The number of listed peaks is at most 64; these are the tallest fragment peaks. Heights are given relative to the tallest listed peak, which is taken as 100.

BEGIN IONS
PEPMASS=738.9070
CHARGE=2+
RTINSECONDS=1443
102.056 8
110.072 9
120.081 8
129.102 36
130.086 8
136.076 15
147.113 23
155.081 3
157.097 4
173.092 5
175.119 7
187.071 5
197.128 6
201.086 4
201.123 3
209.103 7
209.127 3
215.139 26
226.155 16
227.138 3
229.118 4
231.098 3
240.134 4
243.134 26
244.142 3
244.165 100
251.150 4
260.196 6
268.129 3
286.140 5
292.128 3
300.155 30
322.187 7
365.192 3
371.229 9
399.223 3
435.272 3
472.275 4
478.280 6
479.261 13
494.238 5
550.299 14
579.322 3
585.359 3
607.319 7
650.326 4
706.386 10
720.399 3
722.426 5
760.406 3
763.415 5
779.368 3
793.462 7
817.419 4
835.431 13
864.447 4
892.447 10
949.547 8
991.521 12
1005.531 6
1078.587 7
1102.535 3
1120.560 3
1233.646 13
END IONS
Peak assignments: 147.113 = y1; 244.165 = y2; 472.275 = y4; 585.359 = y5; 722.426 = y6; 793.462 = y7; 949.547 = y9; 1078.587 = y10; 243.134 = b2; 300.155 = b3; 399.223 = b4; 892.447 = b9; 1005.531 = b10; 1233.646 = b12; 129.102 = y1-H2O; 130.086 = y1-NH3; 226.155 = y2-H2O; 227.138 = y2-NH3; 215.139 = a2; 371.229 = a4; 157.097 = int(GV); 187.071 = int(EG); 201.123 = int(VE-CO); 209.103 = int(AH); 229.118 = int(VE); 251.150 = int(HI); 268.129 = int(EGV-H2O); 286.140 = int(EGV); 322.187 = int(AHI); 365.192 = int(GVAH); 435.272 = int(AHII); 479.261 = int(HIID); 102.056 = imm(E); 110.072 = imm(H)
Leading candidate: LEGVEGVAHIIDPK
Est. probability: 99%
Not ruled out: nothing close
Calculated monoisotopic mass: 1475.7984 Da
Error: +0.7 ppm
Matched intensity: 71%
Backbone bonds with an ion: 10 of 13
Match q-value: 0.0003
Organism: Homo sapiens
Stretches of unproven order: L1-E2, G6-V7, I11-D12

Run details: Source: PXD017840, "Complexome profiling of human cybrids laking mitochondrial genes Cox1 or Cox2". The sample analysed here came from Homo sapiens. Experimental condition: run type: fraction series; strain: 143B osteosarcoma-derived cybrid; genotype: lacking mitochondrial MT-CO1 (Cox1); extract: blue-native gel slice, in-gel tryptic digest; fraction: 36. Proteolytic enzyme: trypsin. Which instrument and fragmentation? Q Exactive and HCD.